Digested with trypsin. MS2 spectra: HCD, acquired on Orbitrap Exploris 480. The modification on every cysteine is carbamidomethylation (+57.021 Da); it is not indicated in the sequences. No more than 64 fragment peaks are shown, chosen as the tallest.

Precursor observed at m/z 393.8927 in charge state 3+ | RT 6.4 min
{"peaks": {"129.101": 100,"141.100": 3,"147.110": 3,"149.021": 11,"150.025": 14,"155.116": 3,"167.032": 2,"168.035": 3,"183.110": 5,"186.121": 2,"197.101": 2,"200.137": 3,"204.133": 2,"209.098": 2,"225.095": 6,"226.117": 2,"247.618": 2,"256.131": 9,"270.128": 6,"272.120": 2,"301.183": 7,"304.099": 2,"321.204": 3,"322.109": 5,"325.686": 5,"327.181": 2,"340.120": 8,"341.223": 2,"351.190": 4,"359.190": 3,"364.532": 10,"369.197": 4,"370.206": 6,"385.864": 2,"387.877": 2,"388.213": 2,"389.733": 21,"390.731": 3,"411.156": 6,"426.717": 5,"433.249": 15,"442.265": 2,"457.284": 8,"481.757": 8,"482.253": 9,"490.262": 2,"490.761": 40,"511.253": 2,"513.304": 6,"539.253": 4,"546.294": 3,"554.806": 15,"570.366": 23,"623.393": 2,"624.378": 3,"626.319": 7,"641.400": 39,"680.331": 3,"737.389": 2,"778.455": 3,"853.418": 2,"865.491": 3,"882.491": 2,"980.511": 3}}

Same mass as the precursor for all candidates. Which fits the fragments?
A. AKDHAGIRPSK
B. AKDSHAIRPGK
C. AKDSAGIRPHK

B

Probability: 0.99
Interpreted peaks: 129.101 is y1-18; 147.110 is y1; 183.110 is b2-17; 186.121 is y2-18; 197.101 is int. SH-28; 200.137 is b2; 204.133 is y2; 225.095 is int. SH; 270.128 is b5^2+; 301.183 is y3; 321.204 is y6^2+; 322.109 is int. DSH-18; 340.120 is int. DSH; 341.223 is int. AIR; 370.206 is y10^3+; 387.877 is prec-18^3+; 388.213 is prec-17^3+; 389.733 is y7^2+; 411.156 is int. DSHA; 433.249 is y8^2+; 457.284 is y4; 481.757 is y9-18^2+; 482.253 is y9-17^2+; 490.761 is y9^2+; 511.253 is a5; 539.253 is b5; 546.294 is y10-17^2+; 554.806 is y10^2+; 570.366 is y5; 624.378 is y6-17; 641.400 is y6; 778.455 is y7; 865.491 is y8; 980.511 is y9